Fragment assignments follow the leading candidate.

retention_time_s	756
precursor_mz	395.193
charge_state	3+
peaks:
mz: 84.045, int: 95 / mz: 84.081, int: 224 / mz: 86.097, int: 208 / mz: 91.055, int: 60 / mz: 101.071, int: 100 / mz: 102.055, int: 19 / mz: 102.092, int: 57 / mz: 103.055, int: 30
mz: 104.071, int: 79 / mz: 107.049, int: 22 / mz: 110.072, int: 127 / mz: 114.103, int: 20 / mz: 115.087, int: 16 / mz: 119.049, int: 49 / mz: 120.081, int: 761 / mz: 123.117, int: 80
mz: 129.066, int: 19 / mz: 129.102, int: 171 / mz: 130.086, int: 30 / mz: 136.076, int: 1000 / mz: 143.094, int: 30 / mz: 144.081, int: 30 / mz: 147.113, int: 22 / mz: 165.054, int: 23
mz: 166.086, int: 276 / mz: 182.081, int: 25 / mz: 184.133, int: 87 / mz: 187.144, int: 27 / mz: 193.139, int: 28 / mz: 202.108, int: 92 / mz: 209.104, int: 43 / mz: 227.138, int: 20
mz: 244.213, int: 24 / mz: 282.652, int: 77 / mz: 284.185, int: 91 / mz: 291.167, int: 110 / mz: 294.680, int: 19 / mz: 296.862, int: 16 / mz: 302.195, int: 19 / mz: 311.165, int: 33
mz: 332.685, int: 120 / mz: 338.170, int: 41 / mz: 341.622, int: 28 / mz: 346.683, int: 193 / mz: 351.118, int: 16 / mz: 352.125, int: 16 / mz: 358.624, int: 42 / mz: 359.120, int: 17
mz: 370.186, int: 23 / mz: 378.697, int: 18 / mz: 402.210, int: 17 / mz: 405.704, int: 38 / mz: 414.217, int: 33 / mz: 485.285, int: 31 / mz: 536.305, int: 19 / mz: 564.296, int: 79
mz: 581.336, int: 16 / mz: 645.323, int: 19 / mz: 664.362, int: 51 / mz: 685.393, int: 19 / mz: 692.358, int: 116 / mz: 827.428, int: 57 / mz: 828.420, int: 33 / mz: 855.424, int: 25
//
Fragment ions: y1 (166.086), b2 (209.104), b5 (564.296), b5++ (282.652), b6 (692.358), b6++ (346.683), b7 (855.424), b6-NH3++ (338.170), a5 (536.305), a6 (664.362), a7 (827.428), imm(Q-NH3) (84.045), imm(Q) (101.071), imm(H) (110.072), imm(F) (120.081), imm(Y) (136.076)
Best match: AHRAQQYYF (prob. 95%)
Mods: none
Elemental formula: C55H74N16O14
Calculated mass: 1182.5570 Da
Matched intensity: 57%
Backbone bonds with an ion: 5 of 8
From protein: Spectrin beta chain, non-erythrocytic 1 (SPTBN1, Q01082)
Protein positions: 1591-1599
Precursor neutral mass: 1182.557 Da

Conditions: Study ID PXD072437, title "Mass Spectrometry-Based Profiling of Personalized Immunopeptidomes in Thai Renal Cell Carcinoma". The sample was prepared from Homo sapiens. Conditions of this sample: material: kidney tumour tissue; clinical group: renal cell carcinoma; extract: HLA class I immunopeptides (W6/32 immunoprecipitation); fraction: 2. The peptides were not produced by a protease digestion step. MS/MS acquired on Q Exactive HF.